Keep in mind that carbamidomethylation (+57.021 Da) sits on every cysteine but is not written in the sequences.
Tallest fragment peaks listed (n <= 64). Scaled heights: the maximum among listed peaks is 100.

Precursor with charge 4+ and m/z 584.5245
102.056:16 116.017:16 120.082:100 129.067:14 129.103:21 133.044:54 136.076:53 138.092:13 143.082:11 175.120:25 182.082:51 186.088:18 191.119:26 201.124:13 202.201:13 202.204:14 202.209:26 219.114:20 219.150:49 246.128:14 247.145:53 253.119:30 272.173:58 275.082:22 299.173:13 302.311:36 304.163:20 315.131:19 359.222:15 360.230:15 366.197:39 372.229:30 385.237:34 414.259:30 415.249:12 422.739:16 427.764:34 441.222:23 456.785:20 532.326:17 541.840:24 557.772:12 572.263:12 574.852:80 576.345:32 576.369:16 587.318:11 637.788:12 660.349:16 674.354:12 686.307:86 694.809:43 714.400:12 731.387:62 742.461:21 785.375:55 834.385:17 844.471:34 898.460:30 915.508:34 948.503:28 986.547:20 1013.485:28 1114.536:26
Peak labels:
imm(E) 102.06
imm(F) 120.08
imm(C(cam)) 133.04
y1 175.12
a2 219.15
b2 247.15
internal-GGC 275.08
internal-IGQ 299.17
y2 304.16
internal-GQE 315.13
b3 360.23
y3 441.22
y9(2+) 557.77
y4 572.26
y10(2+) 637.79
b6 674.35
y5 686.31
y12(2+) 694.81
y6 785.38
b7 834.39
y7 898.46
y8 1013.49
y9 1114.54
Putative peptide: VFIGQECIGGCTDLVNMHER (confidence 99%)
Molecular formula: C97H155N29O32S3
Theoretical neutral mass: 2334.0555 Da
Explained intensity: 41%
Bonds covered: 15 of 19
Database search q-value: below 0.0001
Order not fixed by the main ion series: V1-F2, G4-E6

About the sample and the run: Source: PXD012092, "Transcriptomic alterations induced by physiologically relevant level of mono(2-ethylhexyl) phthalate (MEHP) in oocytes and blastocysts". The sample was obtained from Bos taurus. Recorded for this sample: material: in vitro matured oocytes (pool of 200). The digest was prepared with trypsin. Acquisition instrument: Q Exactive.